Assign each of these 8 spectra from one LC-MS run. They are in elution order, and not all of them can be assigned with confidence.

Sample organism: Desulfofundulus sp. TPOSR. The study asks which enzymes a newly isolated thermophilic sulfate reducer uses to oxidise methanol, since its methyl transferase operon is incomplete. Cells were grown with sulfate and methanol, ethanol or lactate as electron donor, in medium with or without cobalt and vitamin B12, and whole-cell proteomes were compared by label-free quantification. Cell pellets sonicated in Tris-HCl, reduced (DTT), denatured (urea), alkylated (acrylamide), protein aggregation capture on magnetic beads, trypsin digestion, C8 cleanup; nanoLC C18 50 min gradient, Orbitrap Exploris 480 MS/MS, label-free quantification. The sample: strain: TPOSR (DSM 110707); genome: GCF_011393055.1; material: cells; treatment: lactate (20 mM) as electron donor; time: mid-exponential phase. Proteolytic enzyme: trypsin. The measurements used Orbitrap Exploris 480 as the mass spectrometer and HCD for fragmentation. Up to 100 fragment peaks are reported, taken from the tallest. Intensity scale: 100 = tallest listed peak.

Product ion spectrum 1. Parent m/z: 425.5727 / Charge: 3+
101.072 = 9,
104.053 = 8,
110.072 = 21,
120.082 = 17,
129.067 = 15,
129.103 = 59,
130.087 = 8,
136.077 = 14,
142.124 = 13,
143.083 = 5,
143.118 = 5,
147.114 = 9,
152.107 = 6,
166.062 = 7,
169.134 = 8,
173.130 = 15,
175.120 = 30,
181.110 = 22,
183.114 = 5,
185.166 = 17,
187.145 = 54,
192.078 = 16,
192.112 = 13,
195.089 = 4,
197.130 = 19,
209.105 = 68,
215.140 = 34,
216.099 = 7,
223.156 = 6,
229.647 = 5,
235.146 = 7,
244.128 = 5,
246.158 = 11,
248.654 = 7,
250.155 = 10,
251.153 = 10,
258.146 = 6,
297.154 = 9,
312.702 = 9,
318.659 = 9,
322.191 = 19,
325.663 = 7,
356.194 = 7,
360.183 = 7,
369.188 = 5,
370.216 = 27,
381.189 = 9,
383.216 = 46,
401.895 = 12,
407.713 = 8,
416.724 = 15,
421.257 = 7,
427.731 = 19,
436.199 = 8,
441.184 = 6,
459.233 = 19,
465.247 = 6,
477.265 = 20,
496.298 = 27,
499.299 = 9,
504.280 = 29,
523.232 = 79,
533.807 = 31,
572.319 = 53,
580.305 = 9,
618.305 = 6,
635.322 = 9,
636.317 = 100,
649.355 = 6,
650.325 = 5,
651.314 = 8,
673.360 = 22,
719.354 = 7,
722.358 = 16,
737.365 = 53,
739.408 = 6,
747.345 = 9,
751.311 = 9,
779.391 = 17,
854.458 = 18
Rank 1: AHLVDDKIHAR
Probability: 99%
Alternatives: none found
Modifications: none
Formula: C55H91N19O16
Mass error: +5.6 ppm
Intensity explained: 31%
Bond coverage: 10 of 10
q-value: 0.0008
Stretches of unproven order: none
Annotation: 175.120 y(1), 246.158 y(2), 383.216 y(3), 192.112 y(3)²⁺, 496.298 y(4), 248.654 y(4)²⁺, 312.702 y(5)²⁺, 370.216 y(6)²⁺, 854.458 y(7), 427.731 y(7)²⁺, 477.265 y(8)²⁺, 533.807 y(9)²⁺, 401.895 y(10)³⁺, 209.105 b(2), 322.191 b(3), 421.257 b(4), 651.314 b(6), 181.110 a(2), 465.247 HLVD internal, 110.072 imm(H)

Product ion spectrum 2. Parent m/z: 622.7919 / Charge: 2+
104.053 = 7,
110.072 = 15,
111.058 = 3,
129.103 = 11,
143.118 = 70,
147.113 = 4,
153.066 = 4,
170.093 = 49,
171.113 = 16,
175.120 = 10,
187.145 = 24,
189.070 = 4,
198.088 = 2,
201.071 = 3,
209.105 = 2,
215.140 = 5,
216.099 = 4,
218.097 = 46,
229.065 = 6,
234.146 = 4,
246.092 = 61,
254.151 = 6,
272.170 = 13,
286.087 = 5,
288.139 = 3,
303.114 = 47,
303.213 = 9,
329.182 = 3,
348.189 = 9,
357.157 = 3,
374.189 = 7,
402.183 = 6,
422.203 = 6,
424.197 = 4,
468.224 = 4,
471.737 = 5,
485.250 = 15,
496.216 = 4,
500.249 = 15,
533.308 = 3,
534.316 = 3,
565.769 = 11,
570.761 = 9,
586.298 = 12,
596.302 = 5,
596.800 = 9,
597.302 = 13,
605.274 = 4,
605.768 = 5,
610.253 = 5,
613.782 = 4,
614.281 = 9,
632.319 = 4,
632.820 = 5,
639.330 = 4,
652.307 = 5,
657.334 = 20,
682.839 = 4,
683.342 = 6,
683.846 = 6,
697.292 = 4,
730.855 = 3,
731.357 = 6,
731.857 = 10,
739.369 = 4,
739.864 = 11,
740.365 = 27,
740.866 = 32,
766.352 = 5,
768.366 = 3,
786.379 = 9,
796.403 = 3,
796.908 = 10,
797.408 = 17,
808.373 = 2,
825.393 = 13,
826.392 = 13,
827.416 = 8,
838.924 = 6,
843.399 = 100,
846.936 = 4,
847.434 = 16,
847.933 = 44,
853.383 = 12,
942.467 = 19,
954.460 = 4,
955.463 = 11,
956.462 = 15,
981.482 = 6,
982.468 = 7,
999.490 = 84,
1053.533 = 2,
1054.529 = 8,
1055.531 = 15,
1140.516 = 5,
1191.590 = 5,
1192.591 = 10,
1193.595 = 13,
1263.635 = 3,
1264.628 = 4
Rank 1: NMGVGEATHNSK
Probability: 99%
Alternatives: none found
Modifications: none
Formula: C49H81N17O19S
Mass error: +6.2 ppm
Intensity explained: 48%
Bond coverage: 11 of 11
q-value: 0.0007
Protein match: Large ribosomal subunit protein uL5 (rplE, A0A1M6G908)
Stretches of unproven order: none
Annotation: 147.113 y(1), 234.146 y(2), 348.189 y(3), 485.250 y(4), 586.298 y(5), 657.334 y(6), 786.379 y(7), 843.399 y(8), 422.203 y(8)²⁺, 942.467 y(9), 471.737 y(9)²⁺, 999.490 y(10), 500.249 y(10)²⁺, 565.769 y(11)²⁺, 246.092 b(2), 303.114 b(3), 402.183 b(4), 129.103 y(1)-H2O, 468.224 y(4)-NH3, 639.330 y(6)-H2O, 768.366 y(7)-H2O, 825.393 y(8)-H2O, 981.482 y(10)-H2O, 982.468 y(10)-NH3, 229.065 b(2)-NH3, 286.087 b(3)-NH3, 218.097 a(2), 374.189 a(4), 613.782 p-H2O²⁺, 614.281 p-NH3²⁺, 189.070 MG internal, 288.139 MGV internal, 424.197 ATHN internal, 104.053 imm(M), 110.072 imm(H), 826.392 y(8)-H2O 13C

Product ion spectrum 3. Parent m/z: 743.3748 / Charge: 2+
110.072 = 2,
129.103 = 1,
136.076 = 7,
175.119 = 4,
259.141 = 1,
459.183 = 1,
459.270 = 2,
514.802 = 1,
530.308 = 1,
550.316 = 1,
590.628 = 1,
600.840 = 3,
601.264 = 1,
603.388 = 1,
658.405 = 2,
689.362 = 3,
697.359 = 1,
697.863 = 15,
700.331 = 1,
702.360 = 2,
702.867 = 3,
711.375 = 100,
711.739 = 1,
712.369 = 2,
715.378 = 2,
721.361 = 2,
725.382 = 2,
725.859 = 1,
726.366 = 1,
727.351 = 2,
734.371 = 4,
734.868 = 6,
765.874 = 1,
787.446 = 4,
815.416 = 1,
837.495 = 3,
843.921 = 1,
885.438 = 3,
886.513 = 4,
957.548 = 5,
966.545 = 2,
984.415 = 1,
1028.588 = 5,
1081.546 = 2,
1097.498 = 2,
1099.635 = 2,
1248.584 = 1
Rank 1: none found

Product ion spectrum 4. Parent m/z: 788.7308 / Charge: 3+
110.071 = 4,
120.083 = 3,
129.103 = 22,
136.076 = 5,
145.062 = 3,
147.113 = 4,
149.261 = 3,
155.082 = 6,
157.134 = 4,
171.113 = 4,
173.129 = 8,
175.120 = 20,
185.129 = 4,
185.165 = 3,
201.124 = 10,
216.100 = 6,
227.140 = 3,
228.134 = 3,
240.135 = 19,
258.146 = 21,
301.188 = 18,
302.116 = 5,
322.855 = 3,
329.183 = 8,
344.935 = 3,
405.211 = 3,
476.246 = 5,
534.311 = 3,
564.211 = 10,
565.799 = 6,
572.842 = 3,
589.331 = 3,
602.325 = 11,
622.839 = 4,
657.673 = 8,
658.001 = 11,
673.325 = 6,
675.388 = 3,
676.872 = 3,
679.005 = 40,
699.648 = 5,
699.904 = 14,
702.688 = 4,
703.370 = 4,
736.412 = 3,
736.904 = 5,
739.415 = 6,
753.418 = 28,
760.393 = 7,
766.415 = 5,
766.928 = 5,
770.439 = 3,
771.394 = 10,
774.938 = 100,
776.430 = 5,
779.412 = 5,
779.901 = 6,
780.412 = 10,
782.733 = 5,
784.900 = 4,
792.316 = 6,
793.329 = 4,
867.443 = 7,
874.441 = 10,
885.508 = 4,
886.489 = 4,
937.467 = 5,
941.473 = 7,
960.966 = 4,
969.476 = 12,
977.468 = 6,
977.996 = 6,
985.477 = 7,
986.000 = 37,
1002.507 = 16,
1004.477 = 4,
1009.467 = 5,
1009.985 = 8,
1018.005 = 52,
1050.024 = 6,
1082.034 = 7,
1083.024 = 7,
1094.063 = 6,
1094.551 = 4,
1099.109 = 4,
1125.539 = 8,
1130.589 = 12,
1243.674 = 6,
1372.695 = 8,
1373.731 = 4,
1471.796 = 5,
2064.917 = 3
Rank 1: ISGAPGM(ox)FDVQ(deam)IKQNGNLATER isolated at M+1
Probability: 90%
Alternatives: none found
Modifications: oxidation on M7 and deamidation on Q11
Formula: C100H163N29O35S
Intensity explained: 42%
Bond coverage: 17 of 21
Protein match: Putative adenylylsulfate reductase-associated electron transfer protein QmoB (SAMN02745219_03060, A0A1M6L585)
Stretches of unproven order: G6-M7, F8-D9, V10-Q11, T20-E21
Annotation: 175.120 y(1), 405.211 y(3), 476.246 y(4), 589.331 y(5), 703.370 y(6), 760.393 y(7), 874.441 y(8), 1002.507 y(9), 1130.589 y(10), 565.799 y(10)²⁺, 1243.674 y(11), 1471.796 y(13), 867.443 y(15)²⁺, 969.476 y(17)²⁺, 1018.005 y(18)²⁺, 1082.034 y(20)²⁺, 1125.539 y(21)²⁺, 201.124 b(2), 258.146 b(3), 329.183 b(4), 985.477 y(9)-NH3, 784.900 y(14)-H2O²⁺, 960.966 y(17)-NH3²⁺, 986.000 y(18)-CH4SO²⁺, 240.135 b(3)-H2O, 173.129 a(2), 301.188 a(4), 216.100 SGA internal, 302.116 PGM(ox) internal, 564.211 PGM(ox)FD internal, 120.083 imm(F)

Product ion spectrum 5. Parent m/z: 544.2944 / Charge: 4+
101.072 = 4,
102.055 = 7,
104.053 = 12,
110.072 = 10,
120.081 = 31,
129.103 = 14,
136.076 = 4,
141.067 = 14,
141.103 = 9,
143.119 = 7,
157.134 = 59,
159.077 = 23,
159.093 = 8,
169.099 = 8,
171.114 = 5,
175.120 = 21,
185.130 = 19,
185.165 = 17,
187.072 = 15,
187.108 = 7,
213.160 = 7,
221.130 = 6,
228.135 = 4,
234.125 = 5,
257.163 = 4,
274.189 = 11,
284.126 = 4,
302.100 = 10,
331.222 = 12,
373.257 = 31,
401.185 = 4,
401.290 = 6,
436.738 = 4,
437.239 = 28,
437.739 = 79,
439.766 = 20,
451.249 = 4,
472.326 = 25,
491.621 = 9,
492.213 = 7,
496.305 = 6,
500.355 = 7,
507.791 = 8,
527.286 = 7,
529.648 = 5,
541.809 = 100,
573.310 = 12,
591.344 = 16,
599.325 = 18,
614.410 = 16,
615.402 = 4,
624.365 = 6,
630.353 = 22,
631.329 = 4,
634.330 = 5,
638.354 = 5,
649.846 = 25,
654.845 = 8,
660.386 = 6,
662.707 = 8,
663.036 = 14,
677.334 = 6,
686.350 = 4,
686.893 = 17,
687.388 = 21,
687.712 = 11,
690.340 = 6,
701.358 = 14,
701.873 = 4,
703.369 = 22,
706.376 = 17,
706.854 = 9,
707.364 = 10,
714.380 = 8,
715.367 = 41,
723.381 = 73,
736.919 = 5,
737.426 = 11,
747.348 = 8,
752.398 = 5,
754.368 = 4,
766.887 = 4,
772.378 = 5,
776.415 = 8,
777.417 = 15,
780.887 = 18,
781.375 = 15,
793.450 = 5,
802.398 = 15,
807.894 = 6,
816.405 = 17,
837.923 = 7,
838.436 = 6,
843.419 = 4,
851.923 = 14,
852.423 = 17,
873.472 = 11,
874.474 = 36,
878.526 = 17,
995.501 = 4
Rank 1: GEDVWLHTKDIPGSHVLIR isolated at M+2
Probability: 75%
Alternatives: EAQAQKIPYMLVVGDREAR (confidence 10%)
The evidence is split between these peptides.
Annotation for the leading candidate: 175.120 y(1), 401.290 y(3), 500.355 y(4), 878.526 y(8), 439.766 y(8)²⁺, 496.305 y(9)²⁺, 736.919 y(13)²⁺, 491.621 y(13)³⁺, 591.344 y(15)³⁺, 624.365 y(16)³⁺, 662.707 y(17)³⁺, 187.072 b(2), 302.100 b(3), 159.077 a(2), 102.055 imm(E), 110.072 imm(H), 159.093 imm(W), 663.036 y(17)³⁺ 13C, 737.426 y(13)²⁺ 13C

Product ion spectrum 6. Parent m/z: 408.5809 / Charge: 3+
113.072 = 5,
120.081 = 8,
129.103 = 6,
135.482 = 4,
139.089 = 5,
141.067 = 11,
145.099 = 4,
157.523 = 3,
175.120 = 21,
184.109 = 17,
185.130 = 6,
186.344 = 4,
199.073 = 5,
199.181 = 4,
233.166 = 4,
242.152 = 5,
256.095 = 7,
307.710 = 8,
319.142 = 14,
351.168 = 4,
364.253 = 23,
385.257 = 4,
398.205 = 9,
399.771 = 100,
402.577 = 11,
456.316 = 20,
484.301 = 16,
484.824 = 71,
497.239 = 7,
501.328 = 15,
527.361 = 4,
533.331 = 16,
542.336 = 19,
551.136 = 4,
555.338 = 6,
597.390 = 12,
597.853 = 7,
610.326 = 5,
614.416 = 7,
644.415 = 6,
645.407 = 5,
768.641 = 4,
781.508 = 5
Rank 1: GT(-h2o)DGLALIGIRR
Probability: 65%
Alternatives: GTD(-h2o)GLALIGIRR (confidence 20%)
Too few site-determining ions to place the modification firmly.
Protein match: Bifunctional protein PyrR (pyrR, A0A1M6BTN6)
Annotation for the leading candidate: 175.120 y(1), 501.328 y(4), 614.416 y(5), 307.710 y(5)²⁺, 364.253 y(6)²⁺, 399.771 y(7)²⁺, 456.316 y(8)²⁺, 484.824 y(9)²⁺, 542.336 y(10)²⁺, 141.067 b(2), 256.095 b(3), 497.239 b(6), 610.326 b(7), 484.301 y(4)-NH3, 597.390 y(5)-NH3, 781.508 y(7)-NH3, 533.331 y(10)-H2O²⁺, 113.072 a(2), 402.577 p-H2O³⁺, 185.130 LA internal, 199.073 T(-h2o)D internal, 242.152 GLA internal

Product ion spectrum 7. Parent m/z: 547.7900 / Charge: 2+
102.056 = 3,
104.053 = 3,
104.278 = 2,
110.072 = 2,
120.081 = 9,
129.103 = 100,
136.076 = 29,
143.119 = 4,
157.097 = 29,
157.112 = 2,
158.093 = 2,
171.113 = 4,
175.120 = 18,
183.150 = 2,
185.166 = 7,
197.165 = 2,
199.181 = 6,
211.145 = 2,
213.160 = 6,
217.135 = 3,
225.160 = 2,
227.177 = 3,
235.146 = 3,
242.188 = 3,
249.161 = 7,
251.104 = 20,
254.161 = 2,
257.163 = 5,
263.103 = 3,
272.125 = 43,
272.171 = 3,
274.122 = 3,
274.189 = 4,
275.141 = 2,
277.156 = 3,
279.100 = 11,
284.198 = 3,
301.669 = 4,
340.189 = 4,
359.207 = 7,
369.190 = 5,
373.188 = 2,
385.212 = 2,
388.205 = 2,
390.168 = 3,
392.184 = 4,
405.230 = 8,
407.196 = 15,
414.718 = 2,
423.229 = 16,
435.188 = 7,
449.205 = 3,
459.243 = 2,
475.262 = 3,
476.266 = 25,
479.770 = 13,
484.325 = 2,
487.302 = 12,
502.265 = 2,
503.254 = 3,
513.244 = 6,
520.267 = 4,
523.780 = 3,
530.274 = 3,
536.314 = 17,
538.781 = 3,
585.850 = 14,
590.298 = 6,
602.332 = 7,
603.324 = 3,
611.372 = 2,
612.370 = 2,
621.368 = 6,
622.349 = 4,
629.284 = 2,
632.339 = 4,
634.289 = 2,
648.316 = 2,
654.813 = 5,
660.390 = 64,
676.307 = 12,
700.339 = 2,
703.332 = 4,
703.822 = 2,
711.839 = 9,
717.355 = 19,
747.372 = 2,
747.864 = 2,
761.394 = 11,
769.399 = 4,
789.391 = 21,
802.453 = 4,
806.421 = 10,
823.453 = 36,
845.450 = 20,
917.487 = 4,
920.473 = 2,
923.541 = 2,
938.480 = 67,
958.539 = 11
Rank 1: GVDYIAAMVR
Probability: 99%
Alternatives: none found
Modifications: none
Formula: C48H79N13O14S
Mass error: +5.9 ppm
Intensity explained: 58%
Bond coverage: 7 of 9
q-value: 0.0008
Protein match: Fructose-bisphosphate aldolase, class II (SAMN02745219_02846, A0A1M6KCB1)
Stretches of unproven order: G1-V2, I5-A6
Annotation: 175.120 y(1), 274.189 y(2), 405.230 y(3), 476.266 y(4), 660.390 y(6), 823.453 y(7), 938.480 y(8), 157.097 b(2), 272.125 b(3), 435.188 b(4), 158.093 y(1)-NH3, 257.163 y(2)-NH3, 388.205 y(3)-NH3, 459.243 y(4)-NH3, 530.274 y(5)-NH3, 806.421 y(7)-NH3, 129.103 a(2), 407.196 a(4), 538.781 p-H2O²⁺, 249.161 YI-CO internal, 251.104 DY-CO internal, 274.122 AAM internal, 277.156 YI internal, 279.100 DY internal, 392.184 DYI internal, 104.053 imm(M), 136.076 imm(Y)

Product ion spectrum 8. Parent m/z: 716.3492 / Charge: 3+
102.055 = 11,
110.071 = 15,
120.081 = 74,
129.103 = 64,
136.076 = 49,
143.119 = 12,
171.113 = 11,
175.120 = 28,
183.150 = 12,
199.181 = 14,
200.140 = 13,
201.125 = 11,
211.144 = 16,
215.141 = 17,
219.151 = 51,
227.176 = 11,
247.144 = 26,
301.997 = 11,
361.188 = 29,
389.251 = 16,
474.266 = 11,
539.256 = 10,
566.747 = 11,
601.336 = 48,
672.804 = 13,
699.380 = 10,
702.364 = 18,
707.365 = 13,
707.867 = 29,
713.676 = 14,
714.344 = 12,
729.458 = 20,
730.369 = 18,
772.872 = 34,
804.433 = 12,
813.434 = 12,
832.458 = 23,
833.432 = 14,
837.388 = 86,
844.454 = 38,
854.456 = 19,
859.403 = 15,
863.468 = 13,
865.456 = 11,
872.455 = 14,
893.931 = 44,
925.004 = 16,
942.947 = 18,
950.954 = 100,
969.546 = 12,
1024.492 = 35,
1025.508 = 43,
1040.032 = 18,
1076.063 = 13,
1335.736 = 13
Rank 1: VFNIESIAAGYTEEPDITR with a sodium ion in place of a proton (+21.982 Da) (unlocalised)
Probability: 90%
Alternatives: none found
Annotation: 175.120 y(1), 389.251 y(3), 601.336 y(5), 730.369 y(6), 672.804 y(12)²⁺, 772.872 y(14)²⁺, 837.388 y(15)²⁺, 893.931 y(16)²⁺, 950.954 y(17)²⁺, 1024.492 y(18)²⁺, 247.144 b(2), 361.188 b(3), 474.266 b(4), 219.151 a(2), 201.125 SI internal, 215.141 IT internal, 102.055 imm(E), 120.081 imm(F), 136.076 imm(Y)